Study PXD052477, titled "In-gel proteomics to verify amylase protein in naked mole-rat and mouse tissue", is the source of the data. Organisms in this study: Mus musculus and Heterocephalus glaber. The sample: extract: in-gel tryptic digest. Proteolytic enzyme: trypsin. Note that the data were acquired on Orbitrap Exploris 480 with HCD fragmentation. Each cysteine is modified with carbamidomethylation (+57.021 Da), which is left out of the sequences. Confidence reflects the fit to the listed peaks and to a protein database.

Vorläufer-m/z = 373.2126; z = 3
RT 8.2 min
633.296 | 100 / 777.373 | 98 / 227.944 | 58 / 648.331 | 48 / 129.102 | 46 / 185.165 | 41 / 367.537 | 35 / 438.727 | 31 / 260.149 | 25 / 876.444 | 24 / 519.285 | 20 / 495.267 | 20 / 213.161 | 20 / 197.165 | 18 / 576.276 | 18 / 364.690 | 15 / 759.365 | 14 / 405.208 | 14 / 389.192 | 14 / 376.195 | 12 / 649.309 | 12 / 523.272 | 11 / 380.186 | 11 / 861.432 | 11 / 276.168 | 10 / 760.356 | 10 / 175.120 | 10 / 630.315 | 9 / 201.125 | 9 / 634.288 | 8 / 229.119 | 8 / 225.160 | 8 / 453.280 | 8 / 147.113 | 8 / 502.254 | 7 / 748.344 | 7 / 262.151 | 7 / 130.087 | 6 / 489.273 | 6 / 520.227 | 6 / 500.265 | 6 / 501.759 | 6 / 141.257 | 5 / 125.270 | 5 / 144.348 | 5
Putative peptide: KLVEESREK - 0.99
Mods: none
Elemental formula: C47H84N14O17
Theoretical neutral mass: 1116.6139 Da
Mass error: +1.9 ppm
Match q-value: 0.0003
Neutral mass: 1116.616 Da
Order not fixed by the main ion series: S6-E8
What each peak is:
  129.102 y1-H2O
  130.087 y1-NH3
  147.113 y1
  185.165 int(LV-CO)
  201.125 int(VE-CO)
  213.161 int(LV)
  225.160 b2-NH3
  229.119 int(VE)
  260.149 y4++
  367.537 precursor-NH3+++
  380.186 y6-H2O++
  389.192 y6++
  438.727 y7++
  495.267 y8++
  519.285 y4
  630.315 y5-H2O
  648.331 y5
  759.365 y6-H2O
  760.356 y6-NH3
  777.373 y6
  876.444 y7